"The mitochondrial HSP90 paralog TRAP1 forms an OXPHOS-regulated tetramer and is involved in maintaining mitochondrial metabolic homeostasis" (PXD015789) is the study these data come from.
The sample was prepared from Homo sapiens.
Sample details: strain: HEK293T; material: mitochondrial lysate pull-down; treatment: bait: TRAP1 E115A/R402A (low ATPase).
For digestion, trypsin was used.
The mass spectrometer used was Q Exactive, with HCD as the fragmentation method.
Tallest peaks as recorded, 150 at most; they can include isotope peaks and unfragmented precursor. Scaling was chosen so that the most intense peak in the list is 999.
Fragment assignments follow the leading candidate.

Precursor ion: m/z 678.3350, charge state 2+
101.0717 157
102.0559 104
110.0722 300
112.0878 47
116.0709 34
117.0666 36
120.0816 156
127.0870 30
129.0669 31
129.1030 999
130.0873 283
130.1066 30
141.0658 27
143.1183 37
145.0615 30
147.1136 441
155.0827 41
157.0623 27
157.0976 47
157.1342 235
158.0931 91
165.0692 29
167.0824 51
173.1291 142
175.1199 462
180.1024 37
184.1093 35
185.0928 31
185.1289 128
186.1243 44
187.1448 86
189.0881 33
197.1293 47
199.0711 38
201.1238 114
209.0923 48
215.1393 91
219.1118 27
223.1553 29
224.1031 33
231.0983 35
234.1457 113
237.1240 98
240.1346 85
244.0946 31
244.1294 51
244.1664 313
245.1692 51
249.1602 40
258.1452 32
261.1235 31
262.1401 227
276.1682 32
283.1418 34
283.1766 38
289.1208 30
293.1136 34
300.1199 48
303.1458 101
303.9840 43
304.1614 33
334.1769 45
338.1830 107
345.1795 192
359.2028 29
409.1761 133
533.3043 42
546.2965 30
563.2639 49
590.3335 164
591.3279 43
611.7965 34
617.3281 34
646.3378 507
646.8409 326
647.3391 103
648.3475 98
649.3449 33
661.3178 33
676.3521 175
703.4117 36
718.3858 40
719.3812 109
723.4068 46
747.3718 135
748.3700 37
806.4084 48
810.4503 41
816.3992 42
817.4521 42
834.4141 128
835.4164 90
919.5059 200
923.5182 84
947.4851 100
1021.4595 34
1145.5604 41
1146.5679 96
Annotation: 147.1136 y1, 262.1401 y2, 409.1761 y3, 563.2639 b4, 676.3521 b5, 747.3718 b6, 834.4141 b7, 947.4851 b8, 129.1030 y1-H2O, 130.0873 y1-NH3, 244.1294 y2-H2O, 345.1795 y3-CH4SO, 303.1458 b2-NH3, 816.3992 b7-H2O, 1145.5604 b10-CH4SO, 648.3475 a5, 719.3812 a6, 919.5059 a8, 646.3378 prec-CH4SO^2, 102.0559 E immonium, 112.0878 R-NH3 immonium, 130.1066 y1-H2O 13C, 646.8409 prec-CH4SO^2 13C, 647.3391 prec-CH4SO^2 13C2, 649.3449 a5 13C, 748.3700 b6 13C, 835.4164 b7 13C
Peptide matches:
- YRENIASLM[Oxidation]DK (0.99)
Chemical formula: C57H94N16O20S | Theoretical neutral mass: 1354.6551 Da | Bond coverage: 7 of 10 | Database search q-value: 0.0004 | Source protein: Serine/threonine-protein kinase VRK1 (VRK1, Q99986) | Position in protein: 278-288 | Measured neutral mass: 1354.655 Da